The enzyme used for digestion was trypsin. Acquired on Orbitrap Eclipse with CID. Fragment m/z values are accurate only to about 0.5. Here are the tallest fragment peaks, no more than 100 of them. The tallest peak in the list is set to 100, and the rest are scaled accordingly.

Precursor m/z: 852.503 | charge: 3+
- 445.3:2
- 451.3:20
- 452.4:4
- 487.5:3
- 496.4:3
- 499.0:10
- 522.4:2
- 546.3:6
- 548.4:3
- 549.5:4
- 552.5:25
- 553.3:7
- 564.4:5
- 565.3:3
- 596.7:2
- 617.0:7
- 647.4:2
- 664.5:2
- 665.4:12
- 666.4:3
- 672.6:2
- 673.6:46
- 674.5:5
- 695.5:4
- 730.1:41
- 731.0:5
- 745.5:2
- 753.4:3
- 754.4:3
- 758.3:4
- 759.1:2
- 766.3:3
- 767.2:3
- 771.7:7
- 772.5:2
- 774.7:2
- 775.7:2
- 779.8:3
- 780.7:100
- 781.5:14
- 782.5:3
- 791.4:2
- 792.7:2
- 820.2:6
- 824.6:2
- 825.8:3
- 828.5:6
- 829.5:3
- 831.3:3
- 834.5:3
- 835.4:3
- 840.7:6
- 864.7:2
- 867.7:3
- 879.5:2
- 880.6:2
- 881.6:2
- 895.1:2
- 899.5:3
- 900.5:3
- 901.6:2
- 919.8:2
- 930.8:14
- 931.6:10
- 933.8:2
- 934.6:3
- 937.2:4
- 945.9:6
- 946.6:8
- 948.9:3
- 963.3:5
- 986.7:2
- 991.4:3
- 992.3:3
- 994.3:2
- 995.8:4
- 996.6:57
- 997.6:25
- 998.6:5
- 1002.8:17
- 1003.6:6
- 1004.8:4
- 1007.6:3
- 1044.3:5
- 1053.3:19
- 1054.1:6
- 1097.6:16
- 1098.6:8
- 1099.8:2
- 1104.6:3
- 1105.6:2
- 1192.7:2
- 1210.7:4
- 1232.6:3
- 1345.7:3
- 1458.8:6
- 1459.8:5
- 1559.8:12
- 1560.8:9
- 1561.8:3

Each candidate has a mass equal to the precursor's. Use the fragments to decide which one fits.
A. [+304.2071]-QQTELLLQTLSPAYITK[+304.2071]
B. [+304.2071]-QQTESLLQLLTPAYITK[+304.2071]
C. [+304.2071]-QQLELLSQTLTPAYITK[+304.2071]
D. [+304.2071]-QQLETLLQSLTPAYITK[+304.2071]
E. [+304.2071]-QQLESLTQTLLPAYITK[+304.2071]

Answer: B
The b and y ions that match come to 9 for A, 18 for B, 15 for C, 14 for D and 12 for E.

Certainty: firm, 99%
Annotation:
y(1) 451.3
y(1) M+1 452.4
y(6)++ 499.0
y(2) 552.5
y(2) M+1 553.3
y(3)-H2O 647.4
y(3) 665.4
y(3) M+1 666.4
b(9)++ 673.6
b(10)++ 730.1
b(11)++ 780.7
b(4) 791.4
y(4) 828.5
y(4) M+1 829.5
y(5) 899.5
y(6) 996.6
y(6) M+1 997.6
b(15)++ 1002.8
b(16)++ or y(16)-H2O++ 1053.3
y(7) 1097.6
y(7) M+1 1098.6
b(7) 1104.6
b(7) M+1 1105.6
y(8) 1210.7
b(8) 1232.6
b(9) 1345.7
b(10) 1458.8
b(10) M+1 1459.8
b(11) 1559.8
b(11) M+1 1560.8